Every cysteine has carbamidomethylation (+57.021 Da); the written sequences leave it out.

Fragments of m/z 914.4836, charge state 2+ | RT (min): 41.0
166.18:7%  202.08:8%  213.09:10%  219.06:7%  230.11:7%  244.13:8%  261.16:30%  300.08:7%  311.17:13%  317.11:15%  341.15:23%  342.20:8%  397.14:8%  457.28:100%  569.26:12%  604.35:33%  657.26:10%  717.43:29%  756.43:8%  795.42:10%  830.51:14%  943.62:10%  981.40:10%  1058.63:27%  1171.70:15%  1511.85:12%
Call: SNDPDQIDLILFPVNK
Confidence in the match: 99%
Calculated monoisotopic mass: 1826.9414 Da
Backbone bonds with an ion: 8 of 15
Neutral mass: 1826.953 Da
Order not fixed by the main ion series: S1-N2, P4-Q6, D8-I10, P13-V14, N15-K16
Ion assignments: 202.08 b2+; 213.09 int DP; 244.13 y2-NH3+; 261.16 y2+; 300.08 b3-NH3+; 311.17 int PVN; 317.11 b3+; 341.15 int PDQ; 342.20 int IDL; 457.28 y4+; 569.26 int PDQID; 604.35 y5+; 717.43 y6+; 756.43 y13++; 1058.63 y9+; 1171.70 y10+; 1511.85 y13+

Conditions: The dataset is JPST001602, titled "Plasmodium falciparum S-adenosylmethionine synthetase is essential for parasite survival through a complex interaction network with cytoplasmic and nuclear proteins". Conditions of this sample: organism: Plasmodium falciparum; strain: NF54; extract: streptavidin pull-down of biotinylated proteins; method: nanoLC-MS/MS Orbitrap Exploris 480 DDA positive mode. Cleaved with trypsin. MS2 fragmentation method: HCD.